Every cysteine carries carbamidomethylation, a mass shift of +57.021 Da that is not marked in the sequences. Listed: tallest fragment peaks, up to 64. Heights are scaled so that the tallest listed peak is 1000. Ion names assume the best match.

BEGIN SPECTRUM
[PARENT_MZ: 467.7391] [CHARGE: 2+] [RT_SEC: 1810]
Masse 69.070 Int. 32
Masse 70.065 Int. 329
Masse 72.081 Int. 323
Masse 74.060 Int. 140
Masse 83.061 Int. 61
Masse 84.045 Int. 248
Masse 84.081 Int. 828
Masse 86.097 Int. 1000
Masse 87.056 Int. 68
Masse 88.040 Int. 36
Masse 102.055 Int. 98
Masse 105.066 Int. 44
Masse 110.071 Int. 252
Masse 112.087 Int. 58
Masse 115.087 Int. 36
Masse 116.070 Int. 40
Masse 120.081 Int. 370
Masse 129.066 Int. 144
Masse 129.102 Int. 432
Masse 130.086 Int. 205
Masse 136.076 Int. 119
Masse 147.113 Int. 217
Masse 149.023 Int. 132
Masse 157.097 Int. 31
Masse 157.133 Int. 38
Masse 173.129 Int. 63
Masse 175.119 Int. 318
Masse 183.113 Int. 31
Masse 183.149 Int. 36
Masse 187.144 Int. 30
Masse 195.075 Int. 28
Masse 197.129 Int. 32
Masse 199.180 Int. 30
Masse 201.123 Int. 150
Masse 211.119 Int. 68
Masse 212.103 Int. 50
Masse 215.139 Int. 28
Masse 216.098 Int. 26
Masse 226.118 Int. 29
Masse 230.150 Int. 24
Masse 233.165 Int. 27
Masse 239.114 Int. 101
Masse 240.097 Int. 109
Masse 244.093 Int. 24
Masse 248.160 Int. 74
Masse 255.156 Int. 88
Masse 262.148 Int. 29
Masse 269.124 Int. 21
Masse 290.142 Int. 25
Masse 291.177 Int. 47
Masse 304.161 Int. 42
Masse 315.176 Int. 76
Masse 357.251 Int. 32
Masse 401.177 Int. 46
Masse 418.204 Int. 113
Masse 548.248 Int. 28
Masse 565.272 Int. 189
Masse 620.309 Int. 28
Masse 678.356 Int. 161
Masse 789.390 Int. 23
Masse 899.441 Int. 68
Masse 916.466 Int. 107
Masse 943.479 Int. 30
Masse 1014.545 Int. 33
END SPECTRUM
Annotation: 86.097 (L/I immonium); 120.081 (F immonium); 175.119 (y1+); 84.045 (E-H2O immonium); 565.272 (y4+); 678.356 (y5+); 418.204 (y3+); 240.097 (b2-NH3+); 239.114 (b2-H2O+); 102.055 (E immonium); 87.056 (N immonium); 112.087 (R-NH3 immonium); 401.177 (y3-NH3+); 304.161 (y2+); 548.248 (y4-NH3+); 789.390 (y6-NH3+)
Putative peptide: QQLFNER
Confidence: secure
Competing matches: none
Mods: none
Precursor error: -3.4 ppm
Cleavages seen: 5 of 6
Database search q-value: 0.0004
Measured neutral mass: 933.464 Da
Residues the ladder does not order: none

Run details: Biological source: Schistosoma mansoni. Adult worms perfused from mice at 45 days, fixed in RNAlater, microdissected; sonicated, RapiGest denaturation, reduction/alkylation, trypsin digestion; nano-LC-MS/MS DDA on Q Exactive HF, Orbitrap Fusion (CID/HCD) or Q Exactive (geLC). Conditions of this sample: material: male posterior third (back end); time: adult, 45 days after mouse infection; sex: male. Peptides were produced with trypsin as the protease.